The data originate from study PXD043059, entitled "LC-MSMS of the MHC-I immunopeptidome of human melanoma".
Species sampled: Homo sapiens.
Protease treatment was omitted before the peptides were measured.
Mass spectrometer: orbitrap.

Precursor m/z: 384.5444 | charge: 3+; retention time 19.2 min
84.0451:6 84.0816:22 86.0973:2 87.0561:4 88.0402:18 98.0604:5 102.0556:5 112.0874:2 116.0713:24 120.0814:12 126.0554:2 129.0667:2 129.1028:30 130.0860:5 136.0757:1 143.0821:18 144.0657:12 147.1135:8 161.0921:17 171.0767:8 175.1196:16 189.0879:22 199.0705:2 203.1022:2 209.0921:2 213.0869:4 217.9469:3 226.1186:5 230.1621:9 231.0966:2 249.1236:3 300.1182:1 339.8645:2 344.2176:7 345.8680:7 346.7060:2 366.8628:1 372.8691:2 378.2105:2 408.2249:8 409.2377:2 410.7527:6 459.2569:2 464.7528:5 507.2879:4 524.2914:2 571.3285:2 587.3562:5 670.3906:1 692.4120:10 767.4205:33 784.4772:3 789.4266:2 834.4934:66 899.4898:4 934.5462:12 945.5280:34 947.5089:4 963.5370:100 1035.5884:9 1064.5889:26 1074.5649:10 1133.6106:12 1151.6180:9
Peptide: STEFVEKRR, 99%
PTMs: none; Theoretical neutral mass: 1150.6095 Da; Intensity explained: 56%; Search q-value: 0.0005; Protein: Sorting nexin-2 (SNX2, O60749); Location: 228-236; Observed mass: 1150.611 Da; Order not fixed by the main ion series: V5-E6, K7-R8
Peak assignments:
* 84.0451 = immonium E-H2O
* 84.0816 = immonium K-NH3
* 102.0556 = immonium E
* 112.0874 = immonium R-NH3
* 120.0814 = immonium F
* 161.0921 = a2
* 171.0767 = b2-H2O
* 175.1196 = y1
* 189.0879 = b2
* 203.1022 = TE-CO internal
* 213.0869 = TE-H2O internal
* 230.1621 = y3^2+
* 231.0966 = TE internal
* 300.1182 = b3-H2O
* 344.2176 = y5^2+
* 409.2377 = y6-NH3^2+
* 571.3285 = y4-NH3
* 834.4934 = y6
* 945.5280 = y7-H2O
* 963.5370 = y7
* 1064.5889 = y8
* 1151.6180 = p